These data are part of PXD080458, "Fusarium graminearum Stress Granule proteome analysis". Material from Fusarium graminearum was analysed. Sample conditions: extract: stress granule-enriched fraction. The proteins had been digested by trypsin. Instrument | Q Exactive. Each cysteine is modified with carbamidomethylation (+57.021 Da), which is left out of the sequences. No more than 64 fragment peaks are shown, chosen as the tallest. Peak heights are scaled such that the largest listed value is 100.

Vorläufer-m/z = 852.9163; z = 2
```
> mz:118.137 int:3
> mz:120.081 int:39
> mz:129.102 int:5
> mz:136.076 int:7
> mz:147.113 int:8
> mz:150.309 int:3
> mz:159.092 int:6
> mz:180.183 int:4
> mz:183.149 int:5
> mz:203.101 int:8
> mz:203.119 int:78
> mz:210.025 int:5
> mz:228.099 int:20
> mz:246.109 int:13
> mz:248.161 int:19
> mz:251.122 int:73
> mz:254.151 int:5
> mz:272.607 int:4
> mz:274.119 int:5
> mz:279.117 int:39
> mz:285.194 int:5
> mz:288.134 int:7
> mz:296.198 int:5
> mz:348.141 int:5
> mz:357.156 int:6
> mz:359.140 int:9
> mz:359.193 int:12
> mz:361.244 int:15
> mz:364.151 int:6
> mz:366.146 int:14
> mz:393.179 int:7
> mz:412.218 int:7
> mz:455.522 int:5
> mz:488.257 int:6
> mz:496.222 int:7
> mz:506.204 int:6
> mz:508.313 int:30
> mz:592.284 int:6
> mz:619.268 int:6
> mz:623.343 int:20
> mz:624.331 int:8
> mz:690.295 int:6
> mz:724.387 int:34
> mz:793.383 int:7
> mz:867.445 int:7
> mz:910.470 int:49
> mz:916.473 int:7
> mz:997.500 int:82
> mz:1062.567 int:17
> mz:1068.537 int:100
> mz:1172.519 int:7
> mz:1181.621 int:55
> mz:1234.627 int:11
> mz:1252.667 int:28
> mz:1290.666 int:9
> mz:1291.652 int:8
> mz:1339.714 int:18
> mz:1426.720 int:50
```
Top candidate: FMSSALASWTDFLTK
Estimated confidence: 0.99
Modifications: none
Molecular formula: C79H117N17O23S
Mass error: -2.8 ppm
Protein match: NmrA-like domain-containing protein (FUG_LOCUS562557, A0A4E9EQT7)
Organism: Gibberella zeae
Measured neutral mass: 1703.818 Da
Ion assignments:
ion	m/z
y9	1068.537
y8	997.500
a2	251.122
y10	1181.621
y13	1426.720
y7	910.470
b2	279.117
F immonium	120.081
y6	724.387
y4	508.313
y11	1252.667
y5	623.343
internal-SSA-H2O	228.099
y2	248.161
y3	361.244
b3	366.146
internal-SSA	246.109
internal-SSAL	359.193
y1	147.113
internal-WT	288.134
b5-H2O	506.204
internal-TDF	364.151
W immonium	159.092
internal-SW	274.119
b3-H2O	348.141
y1-H2O	129.102